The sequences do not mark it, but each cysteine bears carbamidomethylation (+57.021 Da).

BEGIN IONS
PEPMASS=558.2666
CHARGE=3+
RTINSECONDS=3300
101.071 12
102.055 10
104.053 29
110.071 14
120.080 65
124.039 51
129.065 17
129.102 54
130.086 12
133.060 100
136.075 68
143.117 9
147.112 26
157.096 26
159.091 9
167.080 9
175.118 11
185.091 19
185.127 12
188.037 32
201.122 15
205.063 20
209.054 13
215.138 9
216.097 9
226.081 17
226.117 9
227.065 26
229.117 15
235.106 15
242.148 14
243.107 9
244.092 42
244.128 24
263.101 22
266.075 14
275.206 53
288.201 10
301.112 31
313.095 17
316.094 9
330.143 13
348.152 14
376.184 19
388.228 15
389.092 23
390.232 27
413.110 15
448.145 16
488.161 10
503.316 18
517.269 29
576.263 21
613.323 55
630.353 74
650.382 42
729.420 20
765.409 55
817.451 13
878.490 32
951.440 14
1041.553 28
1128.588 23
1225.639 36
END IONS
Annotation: 101.071 immonium Q | 104.053 immonium M | 120.080 immonium F | 129.102 y1-H2O | 130.086 y1-NH3 | 136.075 immonium Y | 147.112 y1 | 157.096 int. PS-CO | 167.080 int. PS-H2O | 185.091 int. PS | 201.122 int. LD-CO | 205.063 int. GM[+15.9949] | 216.097 a2 | 226.081 b2-H2O | 227.065 b2-NH3 | 229.117 int. LD | 235.106 int. DF-CO | 244.092 b2 | 244.128 int. DK | 263.101 int. DF | 275.206 y2 | 301.112 b3 | 330.143 int. PSY-H2O | 348.152 int. PSY | 376.184 int. LDF | 390.232 y3 | 448.145 b4 | 503.316 y4 | 576.263 int. PSYLD | 613.323 y10++ | 650.382 y5 | 765.409 y6 | 878.490 y7 | 1041.553 y8 | 1128.588 y9 | 1225.639 y10
Likeliest peptide: DQGM[+15.9949]PSYLDFLDKK
P(correct): 99%
Modifications: oxidation on M4
Bonds covered: 12 of 13
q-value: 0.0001
Neutral mass: 1671.778 Da
Cleavage: one end was not made by the enzyme
Residues whose order the peaks leave open: D1-Q2

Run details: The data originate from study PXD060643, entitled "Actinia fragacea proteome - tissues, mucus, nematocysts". Sample source (organism): Actinia fragacea. Sample conditions: extract: SDT buffer protein extract, trypsin digest. The enzyme used for digestion was trypsin. Instrument: Q Exactive HF; fragmentation: HCD.